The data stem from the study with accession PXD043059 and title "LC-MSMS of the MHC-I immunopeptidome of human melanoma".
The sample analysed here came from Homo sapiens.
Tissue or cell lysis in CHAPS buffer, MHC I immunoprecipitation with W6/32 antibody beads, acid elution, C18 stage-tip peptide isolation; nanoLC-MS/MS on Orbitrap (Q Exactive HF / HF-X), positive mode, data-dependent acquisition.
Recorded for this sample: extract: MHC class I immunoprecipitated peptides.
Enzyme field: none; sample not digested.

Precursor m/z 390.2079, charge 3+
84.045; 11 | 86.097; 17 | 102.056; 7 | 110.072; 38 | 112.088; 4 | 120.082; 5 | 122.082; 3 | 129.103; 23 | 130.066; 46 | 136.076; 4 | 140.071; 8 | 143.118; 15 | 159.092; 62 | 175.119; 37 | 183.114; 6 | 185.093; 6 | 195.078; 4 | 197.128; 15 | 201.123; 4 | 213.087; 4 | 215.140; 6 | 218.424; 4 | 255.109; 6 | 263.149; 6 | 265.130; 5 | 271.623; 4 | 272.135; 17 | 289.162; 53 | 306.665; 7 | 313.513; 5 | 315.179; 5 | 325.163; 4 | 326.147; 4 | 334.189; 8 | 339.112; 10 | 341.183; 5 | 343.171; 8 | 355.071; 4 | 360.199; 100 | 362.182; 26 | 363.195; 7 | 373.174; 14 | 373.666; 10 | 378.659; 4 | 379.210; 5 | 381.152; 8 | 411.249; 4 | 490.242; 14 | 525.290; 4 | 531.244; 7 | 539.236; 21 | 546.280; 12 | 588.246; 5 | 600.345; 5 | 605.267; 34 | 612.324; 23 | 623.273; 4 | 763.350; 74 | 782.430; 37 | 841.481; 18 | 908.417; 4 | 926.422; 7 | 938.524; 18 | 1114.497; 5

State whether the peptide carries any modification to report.
Modifications to report: none.

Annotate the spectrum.
175.119,y1 +R
411.249,y3 +HV
525.290,y4 +N
263.149,y4^2
612.324,y5 +S
306.665,y5^2
782.430,y7 +GL
938.524,y9 +GV
313.513,y9^3
213.087,b2-H2O
102.056,a1
84.045,immonium E-H2O
86.097,immonium L/I
110.072,immonium H
112.088,immonium R-NH3

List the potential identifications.
ETGVGLSNHVR, probability 0.99